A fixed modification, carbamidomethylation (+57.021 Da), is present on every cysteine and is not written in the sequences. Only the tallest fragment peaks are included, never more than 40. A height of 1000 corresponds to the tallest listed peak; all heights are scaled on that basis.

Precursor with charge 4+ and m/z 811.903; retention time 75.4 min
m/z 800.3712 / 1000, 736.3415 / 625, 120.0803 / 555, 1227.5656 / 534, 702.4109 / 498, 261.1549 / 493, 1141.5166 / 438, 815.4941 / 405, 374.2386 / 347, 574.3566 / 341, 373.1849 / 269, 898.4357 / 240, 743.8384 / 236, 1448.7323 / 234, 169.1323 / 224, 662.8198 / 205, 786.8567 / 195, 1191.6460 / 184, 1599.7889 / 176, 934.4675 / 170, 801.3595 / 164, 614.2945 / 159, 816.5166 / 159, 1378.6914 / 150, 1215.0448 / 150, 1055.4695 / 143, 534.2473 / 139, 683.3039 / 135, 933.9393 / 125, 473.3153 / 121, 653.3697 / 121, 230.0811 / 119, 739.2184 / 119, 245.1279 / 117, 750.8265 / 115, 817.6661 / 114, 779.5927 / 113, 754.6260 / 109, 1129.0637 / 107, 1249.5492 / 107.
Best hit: VDDEDKQHFIPFQPVAGENDFLQTVINK via the M+1 peak, fairly confident
PTMs: none | Elemental formula: C146H219N37O47 | Calculated mass: 3242.5884 Da | Matched intensity: 71% | Stretches of unproven order: V1-I10, P14-V15, G17-E18, N19-D20, N27-K28
Peaks accounted for:
- 800.3712: b13++
- 736.3415: b12++
- 120.0803: immonium F
- 1227.5656: b10
- 702.4109: y6
- 261.1549: y2
- 1141.5166: b20++
- 815.4941: y7
- 374.2386: y3
- 574.3566: y5
- 373.1849: int PFQ
- 898.4357: b15++
- 1448.7323: y13
- 662.8198: b11++
- 1191.6460: y10
- 614.2945: b10++
- 1215.0448: b21++
- 933.9393: b16++
- 473.3153: y4
- 245.1279: int PF

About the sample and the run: Source organism: Homo sapiens. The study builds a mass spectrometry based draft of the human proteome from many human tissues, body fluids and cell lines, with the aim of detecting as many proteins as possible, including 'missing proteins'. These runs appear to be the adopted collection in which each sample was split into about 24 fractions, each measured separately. Proteolytic enzyme: trypsin. The data were collected using HCD fragmentation.